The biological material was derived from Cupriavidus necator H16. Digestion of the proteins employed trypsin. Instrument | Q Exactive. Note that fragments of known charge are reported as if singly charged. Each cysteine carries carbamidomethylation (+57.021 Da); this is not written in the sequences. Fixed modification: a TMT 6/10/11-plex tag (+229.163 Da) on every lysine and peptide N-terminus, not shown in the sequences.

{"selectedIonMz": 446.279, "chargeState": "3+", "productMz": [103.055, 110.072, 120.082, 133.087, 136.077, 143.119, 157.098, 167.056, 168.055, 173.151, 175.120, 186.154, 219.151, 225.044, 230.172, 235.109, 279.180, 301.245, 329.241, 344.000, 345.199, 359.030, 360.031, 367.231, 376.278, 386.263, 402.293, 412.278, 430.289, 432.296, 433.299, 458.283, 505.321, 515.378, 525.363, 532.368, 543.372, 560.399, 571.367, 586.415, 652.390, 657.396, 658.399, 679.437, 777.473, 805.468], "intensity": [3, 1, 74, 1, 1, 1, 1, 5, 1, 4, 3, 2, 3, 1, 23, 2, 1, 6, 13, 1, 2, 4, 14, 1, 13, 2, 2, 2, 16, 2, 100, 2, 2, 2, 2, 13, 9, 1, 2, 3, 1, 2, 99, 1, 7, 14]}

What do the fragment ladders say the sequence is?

Precursor: m/z 446.279; charge: 3+; neutral mass: 1335.815 Da.

With water plus a proton (19.018) as the starting point, the y ladder from the C-terminus reads:
y1 376.278: +357.260 = K(+229.16)
y2 433.299: +57.021 = G
y3 532.368: +99.069 = V
y4 679.437: +147.069 = F
From the last y ion to the whole peptide (MH+): 657.39 = a stretch that the mass alone does not identify

b ions read from the N-terminal end; the starting point is a proton (1.007):
b1 329.241: +328.234 = V with the terminal +229.16
b2 430.289: +101.048 = T
b3 543.372: +113.083 = L/I
b4 658.399: +115.027 = D
b5 805.468: +147.069 = F
Interval from the last b ion to the full peptide (MH+ less H2O): 513.34 = a gap that could be K(+229.16) + R

The matching sequence is VTLDFVGK, which has a calculated mass of 1335.817 Da. The masses do not tell L from I, so that choice is not read from the ladders.

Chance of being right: 99%
Labelled peaks:
mz,ion
376.28,y1
433.30,y2
532.37,y3
679.44,y4
329.24,b1
430.29,b2
543.37,b3
658.40,b4
805.47,b5
412.28,b2-H2O
525.36,b3-H2O
301.25,a1
402.29,a2
515.38,a3
777.47,a5
157.10,VG internal
120.08,immonium F
230.17,cleaved tag